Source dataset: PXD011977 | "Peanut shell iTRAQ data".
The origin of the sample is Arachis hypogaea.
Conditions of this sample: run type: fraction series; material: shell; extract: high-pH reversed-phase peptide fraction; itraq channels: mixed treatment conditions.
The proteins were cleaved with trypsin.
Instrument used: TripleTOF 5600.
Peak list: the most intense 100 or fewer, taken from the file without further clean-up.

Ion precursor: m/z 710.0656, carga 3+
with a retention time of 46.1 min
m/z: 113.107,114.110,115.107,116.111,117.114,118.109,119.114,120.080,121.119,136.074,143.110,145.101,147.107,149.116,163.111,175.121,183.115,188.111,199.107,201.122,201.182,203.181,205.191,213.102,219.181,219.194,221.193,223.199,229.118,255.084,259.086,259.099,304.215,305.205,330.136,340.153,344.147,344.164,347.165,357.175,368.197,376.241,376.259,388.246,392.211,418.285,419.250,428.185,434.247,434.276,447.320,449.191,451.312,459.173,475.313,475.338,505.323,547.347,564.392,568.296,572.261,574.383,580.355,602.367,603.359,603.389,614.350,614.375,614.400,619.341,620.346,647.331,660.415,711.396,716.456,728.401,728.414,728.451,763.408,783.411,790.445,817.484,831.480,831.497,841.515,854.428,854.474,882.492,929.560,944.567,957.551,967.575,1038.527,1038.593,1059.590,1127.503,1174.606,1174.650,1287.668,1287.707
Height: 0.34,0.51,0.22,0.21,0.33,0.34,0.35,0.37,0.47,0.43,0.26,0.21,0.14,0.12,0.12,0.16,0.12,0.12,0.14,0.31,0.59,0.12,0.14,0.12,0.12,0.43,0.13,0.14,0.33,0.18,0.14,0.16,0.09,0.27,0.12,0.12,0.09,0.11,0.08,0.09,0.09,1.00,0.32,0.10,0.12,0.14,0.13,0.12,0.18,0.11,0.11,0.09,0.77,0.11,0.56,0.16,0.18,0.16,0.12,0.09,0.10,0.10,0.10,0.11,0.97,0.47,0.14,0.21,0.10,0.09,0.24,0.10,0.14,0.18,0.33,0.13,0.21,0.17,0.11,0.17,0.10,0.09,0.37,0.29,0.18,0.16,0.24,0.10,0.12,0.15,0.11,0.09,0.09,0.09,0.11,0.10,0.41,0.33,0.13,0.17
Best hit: [iTRAQ8plex]-AVQIDLDDLINYK[iTRAQ8plex]
Probability correct: 0.99
Formula: C82[13C]14H158N22[15N]2O29
Mass error: -13.5 ppm
Bond coverage: 12 of 12
Order taken from the database: none
Explained peaks:
* 376.241 = b1
* 451.312 = y1
* 475.313 = b2
* 114.110 = tag reporter
* 603.389 = b3
* 121.119 = tag reporter
* 136.074 = imm(Y)
* 1174.606 = b8
* 831.480 = b5
* 119.114 = tag reporter
* 118.109 = tag reporter
* 113.107 = tag reporter
* 117.114 = tag reporter
* 716.456 = b4
* 115.107 = tag reporter
* 728.414 = y3
* 116.111 = tag reporter
* 614.375 = y2
* 841.515 = y4
* 1287.707 = b9
* 944.567 = b6
* 763.408 = y10^2
* 1059.590 = b7
* 447.320 = a2
* 357.175 = internal QID